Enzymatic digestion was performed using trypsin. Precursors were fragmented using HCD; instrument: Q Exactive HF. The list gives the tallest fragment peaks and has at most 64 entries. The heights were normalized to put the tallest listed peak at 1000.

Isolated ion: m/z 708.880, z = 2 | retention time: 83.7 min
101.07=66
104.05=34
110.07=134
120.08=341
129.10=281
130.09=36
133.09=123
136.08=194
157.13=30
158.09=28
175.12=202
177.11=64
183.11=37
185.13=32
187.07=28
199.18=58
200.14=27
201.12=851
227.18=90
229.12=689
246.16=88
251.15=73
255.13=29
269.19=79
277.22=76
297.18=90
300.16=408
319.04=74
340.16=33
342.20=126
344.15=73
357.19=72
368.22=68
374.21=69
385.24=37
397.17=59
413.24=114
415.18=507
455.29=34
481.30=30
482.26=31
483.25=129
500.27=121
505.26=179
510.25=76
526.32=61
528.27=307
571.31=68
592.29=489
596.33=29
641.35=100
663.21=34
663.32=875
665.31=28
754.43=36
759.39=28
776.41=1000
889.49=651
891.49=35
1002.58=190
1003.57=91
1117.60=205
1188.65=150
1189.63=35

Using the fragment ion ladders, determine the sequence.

The 2+ precursor at m/z 708.880 corresponds to a neutral mass of 1415.745 Da.

The y ions, taken from the C-terminus, build up from water plus a proton (19.018):
y1 175.12: +156.10 = R
y2 246.16: +71.04 = A
y3 374.21: +128.05 = Q
y4 505.26: +131.05 = M
y5 592.29: +87.03 = S
y6 663.32: +71.03 = A
y7 776.41: +113.09 = L/I
y8 889.49: +113.08 = L/I
y9 1002.58: +113.09 = L/I
y10 1117.60: +115.02 = D
y11 1188.65: +71.05 = A
Gap between the last y ion and the whole peptide (MH+): 228.10 = a mass that would fit D + L/I, or E + V, or M + P, or N + N

Beginning at a proton (1.007), read the b ions from the N-terminus:
b2 229.12: +228.11 = a mass that would fit D + L/I, or E + V, or M + P
b3 300.16: +71.04 = A
b4 415.18: +115.02 = D
b5 528.27: +113.09 = L/I
b6 641.35: +113.08 = L/I
b7 754.43: +113.08 = L/I

Sequence with mass gaps: (228.11 Da)ADLLLASMQAR. L stands for leucine or isoleucine, which have the same mass.

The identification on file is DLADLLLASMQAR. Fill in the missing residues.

The gap of 228.11 is DL, calculated 228.111.
Calculated mass 1415.744 Da; observed 1415.745 Da.

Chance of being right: 99%
Fragment assignments:
m/z 101.07: imm. Q
m/z 104.05: imm. M
m/z 157.13: int. LA-28
m/z 158.09: y1-17
m/z 175.12: y1
m/z 185.13: int. LA
m/z 187.07: int. AD
m/z 199.18: int. LL-28
m/z 201.12: a2
m/z 227.18: int. LL
m/z 229.12: b2
m/z 246.16: y2
m/z 300.16: b3
m/z 342.20: int. DLL
m/z 357.19: y3-17
m/z 374.21: y3
m/z 385.24: int. LLAS
m/z 397.17: b4-18
m/z 413.24: int. LADL
m/z 415.18: b4
m/z 455.29: int. DLLL
m/z 500.27: a5
m/z 505.26: y4
m/z 510.25: b5-18
m/z 528.27: b5
m/z 592.29: y5
m/z 641.35: b6
m/z 663.32: y6
m/z 754.43: b7
m/z 759.39: y7-17
m/z 776.41: y7
m/z 889.49: y8
m/z 1002.58: y9
m/z 1117.60: y10
m/z 1188.65: y11